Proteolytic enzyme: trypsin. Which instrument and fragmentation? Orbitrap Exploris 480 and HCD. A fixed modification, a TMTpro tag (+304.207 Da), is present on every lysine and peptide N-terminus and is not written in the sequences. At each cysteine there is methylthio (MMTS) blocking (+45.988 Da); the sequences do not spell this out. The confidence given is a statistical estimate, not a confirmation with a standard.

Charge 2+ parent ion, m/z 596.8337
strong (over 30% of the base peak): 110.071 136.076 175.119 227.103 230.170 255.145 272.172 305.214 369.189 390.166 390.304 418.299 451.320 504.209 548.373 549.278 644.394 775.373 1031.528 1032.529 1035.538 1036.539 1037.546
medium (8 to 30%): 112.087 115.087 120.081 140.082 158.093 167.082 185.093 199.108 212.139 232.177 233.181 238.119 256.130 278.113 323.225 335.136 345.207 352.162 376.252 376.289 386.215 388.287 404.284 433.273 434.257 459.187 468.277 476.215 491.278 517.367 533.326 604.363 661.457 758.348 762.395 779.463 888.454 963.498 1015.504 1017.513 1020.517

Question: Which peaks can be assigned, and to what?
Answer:
- immonium R-NH3, 112.087
- immonium Y, 136.076
- y1-NH3, 158.093
- y1, 175.119
- y2-NH3, 255.145
- y2, 272.172
- cleaved tag, 305.214
- y3-NH3, 369.189
- y3, 386.215
- internal-PEY, 390.166
- a1, 390.304
- b1, 418.299
- internal-PEYN, 504.209
- y4, 549.278
- b3, 644.394
- y6-NH3, 758.348
- y6, 775.373

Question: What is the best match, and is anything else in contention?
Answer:
1. LPEYNPR (confidence 98%)